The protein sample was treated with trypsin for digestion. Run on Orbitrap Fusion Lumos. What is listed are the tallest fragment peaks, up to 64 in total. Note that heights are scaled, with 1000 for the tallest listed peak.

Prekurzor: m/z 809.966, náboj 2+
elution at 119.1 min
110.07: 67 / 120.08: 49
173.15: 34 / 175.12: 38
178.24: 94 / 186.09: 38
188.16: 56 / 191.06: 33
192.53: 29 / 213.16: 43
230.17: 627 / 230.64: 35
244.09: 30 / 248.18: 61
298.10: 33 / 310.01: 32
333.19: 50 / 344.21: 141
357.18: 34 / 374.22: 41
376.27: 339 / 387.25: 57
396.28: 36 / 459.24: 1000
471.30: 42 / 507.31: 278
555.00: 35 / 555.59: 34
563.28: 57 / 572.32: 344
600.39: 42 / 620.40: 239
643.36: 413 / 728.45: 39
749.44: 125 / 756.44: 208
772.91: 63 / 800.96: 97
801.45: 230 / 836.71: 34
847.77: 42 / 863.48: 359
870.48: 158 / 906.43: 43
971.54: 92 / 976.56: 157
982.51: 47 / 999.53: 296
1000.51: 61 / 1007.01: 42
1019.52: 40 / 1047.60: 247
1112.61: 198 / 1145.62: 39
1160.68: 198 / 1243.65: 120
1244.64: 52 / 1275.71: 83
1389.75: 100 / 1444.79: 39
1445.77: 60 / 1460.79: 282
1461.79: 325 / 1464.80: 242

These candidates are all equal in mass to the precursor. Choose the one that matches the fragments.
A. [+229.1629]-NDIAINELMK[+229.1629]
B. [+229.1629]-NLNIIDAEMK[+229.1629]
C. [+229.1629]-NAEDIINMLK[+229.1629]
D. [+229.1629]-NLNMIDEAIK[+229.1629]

[+229.1629]-NDIAINELMK[+229.1629], candidate A.

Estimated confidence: 99%
Peak assignments:
ion	m/z
intact tag	230.17
int NE	244.09
b1	344.21
int INE	357.18
y1	376.27
b2	459.24
y2	507.31
b3	572.32
y3	620.40
b4	643.36
a5	728.45
y4	749.44
b5	756.44
parent-H2O++	800.96
parent-NH3++	801.45
y5	863.48
b6	870.48
a7	971.54
y6	976.56
b7-NH3	982.51
b7	999.53
y7	1047.60
b8	1112.61
y8	1160.68
b9	1243.65
y9	1275.71